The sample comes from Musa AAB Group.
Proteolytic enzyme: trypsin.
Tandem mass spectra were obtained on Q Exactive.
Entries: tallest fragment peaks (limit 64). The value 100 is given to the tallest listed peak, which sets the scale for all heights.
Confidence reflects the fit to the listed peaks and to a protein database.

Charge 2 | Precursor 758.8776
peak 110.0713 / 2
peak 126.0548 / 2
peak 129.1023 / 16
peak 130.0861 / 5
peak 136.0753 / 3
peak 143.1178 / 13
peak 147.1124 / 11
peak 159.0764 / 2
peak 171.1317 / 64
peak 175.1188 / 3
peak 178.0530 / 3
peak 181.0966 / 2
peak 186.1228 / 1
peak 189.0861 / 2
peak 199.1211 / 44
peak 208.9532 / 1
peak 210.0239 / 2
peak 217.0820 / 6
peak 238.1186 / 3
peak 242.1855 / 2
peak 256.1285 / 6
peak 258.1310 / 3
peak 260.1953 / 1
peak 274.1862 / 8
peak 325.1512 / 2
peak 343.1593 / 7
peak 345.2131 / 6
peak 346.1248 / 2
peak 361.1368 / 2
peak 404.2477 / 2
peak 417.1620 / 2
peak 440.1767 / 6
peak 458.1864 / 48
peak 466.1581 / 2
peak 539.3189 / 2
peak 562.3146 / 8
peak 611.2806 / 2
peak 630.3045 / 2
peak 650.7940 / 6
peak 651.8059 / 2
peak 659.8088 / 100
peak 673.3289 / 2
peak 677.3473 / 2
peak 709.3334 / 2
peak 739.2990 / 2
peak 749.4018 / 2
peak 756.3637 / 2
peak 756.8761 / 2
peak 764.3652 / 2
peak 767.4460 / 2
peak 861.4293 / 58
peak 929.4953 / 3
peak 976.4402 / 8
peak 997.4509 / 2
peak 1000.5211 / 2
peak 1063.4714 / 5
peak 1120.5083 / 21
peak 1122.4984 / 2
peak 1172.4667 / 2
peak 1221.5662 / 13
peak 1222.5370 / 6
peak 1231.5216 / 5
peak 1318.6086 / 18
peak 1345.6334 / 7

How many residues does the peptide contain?
The peptide has 16 residues.

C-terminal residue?
K (lysine).

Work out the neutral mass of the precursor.
Multiplying (m/z − 1.00728) by 2 gives a neutral mass of 1515.741 Da.

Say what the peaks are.
147.1124,y1 +K
260.1953,y2 +L
404.2477,y4 +GS
562.3146,y6 +SA
677.3473,y7 +D
764.3652,y8 +S
861.4293,y9 +P
976.4402,y10 +D
1063.4714,y11 +S
1120.5083,y12 +G
1221.5662,y13 +T
611.2806,y13^2
1318.6086,y14 +P
659.8088,y14^2
709.3334,y15^2 +V
129.1023,y1-H2O
130.0861,y1-NH3
242.1855,y2-H2O
650.7940,y14-H2O^2
159.0764,int TG
238.1186,int PTG-H2O
256.1285,int PTG
343.1593,int PTGS
361.1368,int TGSD
458.1864,int PTGSD

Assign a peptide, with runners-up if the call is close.
VVPTGSDPSDSAGSLK, probability 0.99

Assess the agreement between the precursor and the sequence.
With a calculated m/z of 758.8781, the error comes to -0.7 ppm.